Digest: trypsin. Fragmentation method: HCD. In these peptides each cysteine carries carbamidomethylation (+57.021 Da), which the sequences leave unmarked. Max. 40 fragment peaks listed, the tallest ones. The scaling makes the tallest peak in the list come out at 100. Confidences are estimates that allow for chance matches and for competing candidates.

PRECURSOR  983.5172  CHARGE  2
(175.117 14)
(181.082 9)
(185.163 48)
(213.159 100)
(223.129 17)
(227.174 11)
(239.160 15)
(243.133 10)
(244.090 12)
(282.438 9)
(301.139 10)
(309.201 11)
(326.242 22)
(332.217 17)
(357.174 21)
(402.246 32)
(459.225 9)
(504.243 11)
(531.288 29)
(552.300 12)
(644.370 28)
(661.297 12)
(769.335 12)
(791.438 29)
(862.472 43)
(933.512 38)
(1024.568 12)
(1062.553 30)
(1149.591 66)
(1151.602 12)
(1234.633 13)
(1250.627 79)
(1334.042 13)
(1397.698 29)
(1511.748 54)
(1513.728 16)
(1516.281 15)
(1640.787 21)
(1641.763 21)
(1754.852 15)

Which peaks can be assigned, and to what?
| m/z | ion |
|---|---|
| 175.12 | y1 |
| 185.16 | a2 |
| 213.16 | b2 |
| 227.17 | internal-LL |
| 243.13 | internal-LE |
| 244.09 | internal-EN |
| 326.24 | b3 |
| 357.17 | internal-LEN |
| 402.25 | y3 |
| 504.24 | internal-LENF |
| 531.29 | y4 |
| 552.30 | b5-NH3 |
| 644.37 | y5 |
| 791.44 | y6 |
| 862.47 | y7 |
| 933.51 | y8 |
| 1062.55 | y9 |
| 1149.59 | y10 |
| 1250.63 | y11 |
| 1397.70 | y12 |
| 1511.75 | y13 |
| 1640.79 | y14 |

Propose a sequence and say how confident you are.
- VLLENFTSEAAFIENLR - very strong, 99%

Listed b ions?
b2 and b3.

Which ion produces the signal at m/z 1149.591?
It is y10 at m/z 1149.591: the last 10 residues (SEAAFIENLR), charge 1+.